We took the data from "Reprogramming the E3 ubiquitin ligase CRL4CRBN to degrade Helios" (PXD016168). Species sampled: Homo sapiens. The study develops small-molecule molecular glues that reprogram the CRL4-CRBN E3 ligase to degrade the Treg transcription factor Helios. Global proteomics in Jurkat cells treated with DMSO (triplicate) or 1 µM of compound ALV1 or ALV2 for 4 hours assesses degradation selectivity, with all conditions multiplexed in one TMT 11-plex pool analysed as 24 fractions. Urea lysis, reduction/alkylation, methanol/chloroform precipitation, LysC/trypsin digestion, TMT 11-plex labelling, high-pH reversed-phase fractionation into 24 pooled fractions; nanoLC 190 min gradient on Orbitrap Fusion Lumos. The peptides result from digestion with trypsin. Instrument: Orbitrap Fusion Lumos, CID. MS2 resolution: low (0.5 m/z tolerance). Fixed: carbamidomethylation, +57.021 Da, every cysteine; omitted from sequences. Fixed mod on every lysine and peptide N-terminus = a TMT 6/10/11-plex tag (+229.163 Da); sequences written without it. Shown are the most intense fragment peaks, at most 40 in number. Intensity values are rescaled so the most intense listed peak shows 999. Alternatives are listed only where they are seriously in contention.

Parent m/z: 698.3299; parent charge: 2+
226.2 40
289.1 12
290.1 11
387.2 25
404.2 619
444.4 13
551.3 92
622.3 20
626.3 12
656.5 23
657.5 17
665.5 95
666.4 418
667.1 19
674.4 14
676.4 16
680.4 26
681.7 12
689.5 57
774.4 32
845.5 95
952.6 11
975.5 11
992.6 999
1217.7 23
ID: SNTGGQAFPQC, 90%
PTMs: only the fixed ones
Monoisotopic mass: 1394.6452 Da
Error: +0.1 ppm
Intensity explained: 72%
Cleavages seen: 4 of 10
Source protein: Elongation factor 2 (EEF2, P13639)
Position in protein: 802-812
Annotated peaks: {"387.2": "y3-NH3", "404.2": "y3", "551.3": "y4", "689.5": "precursor-H2O++", "774.4": "b6", "845.5": "b7", "975.5": "b8-NH3", "992.6": "b8", "1217.7": "b10"}